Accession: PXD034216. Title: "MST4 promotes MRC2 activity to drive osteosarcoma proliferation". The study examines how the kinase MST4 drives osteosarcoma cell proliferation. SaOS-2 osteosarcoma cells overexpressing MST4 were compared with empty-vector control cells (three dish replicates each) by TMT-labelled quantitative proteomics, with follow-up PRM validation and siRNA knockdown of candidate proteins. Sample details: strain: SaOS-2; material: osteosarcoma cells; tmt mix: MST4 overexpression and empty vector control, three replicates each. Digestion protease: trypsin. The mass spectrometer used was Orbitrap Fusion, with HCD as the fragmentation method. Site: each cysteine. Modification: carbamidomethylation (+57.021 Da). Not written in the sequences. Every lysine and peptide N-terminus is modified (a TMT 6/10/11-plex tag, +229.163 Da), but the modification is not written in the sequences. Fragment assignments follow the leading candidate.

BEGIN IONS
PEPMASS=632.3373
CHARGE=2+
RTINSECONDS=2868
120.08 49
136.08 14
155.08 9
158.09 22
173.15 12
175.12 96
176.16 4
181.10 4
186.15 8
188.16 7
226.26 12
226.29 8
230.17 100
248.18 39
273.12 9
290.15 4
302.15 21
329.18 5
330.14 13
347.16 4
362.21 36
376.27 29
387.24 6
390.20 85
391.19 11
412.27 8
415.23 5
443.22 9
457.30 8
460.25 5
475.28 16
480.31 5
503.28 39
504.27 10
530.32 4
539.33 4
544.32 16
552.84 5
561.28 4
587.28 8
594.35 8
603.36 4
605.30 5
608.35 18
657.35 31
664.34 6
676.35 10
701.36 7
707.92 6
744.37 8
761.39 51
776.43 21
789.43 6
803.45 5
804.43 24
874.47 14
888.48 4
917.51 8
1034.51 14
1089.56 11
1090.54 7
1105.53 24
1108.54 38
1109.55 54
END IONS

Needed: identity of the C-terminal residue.
Arginine, written R.

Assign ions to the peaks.
175.12 y1 | 290.15 y2 | 347.16 y3 | 460.25 y4 | 664.34 y6 | 761.39 y7 | 874.47 y8 | 390.20 b1 | 503.28 b2 | 657.35 b4 | 804.43 b5 | 917.51 b6 | 1089.56 b8 | 158.09 y1-NH3 | 273.12 y2-NH3 | 330.14 y3-NH3 | 443.22 y4-NH3 | 744.37 y7-NH3 | 362.21 a1 | 776.43 a5 | 155.08 internal PG | 302.15 internal PGF | 587.28 internal PGFLGD | 120.08 immonium F | 230.17 whole tag

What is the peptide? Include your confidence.
CLPGFLGDR (confident, 99%)

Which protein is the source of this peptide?
Prolow-density lipoprotein receptor-related protein 1 (LRP1, Q07954), residues 4294 to 4302.

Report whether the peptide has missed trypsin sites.
No, none.

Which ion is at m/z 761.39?
The ion observed at m/z 761.39 is y7. It represents the last 7 residues (PGFLGDR), charge 1+.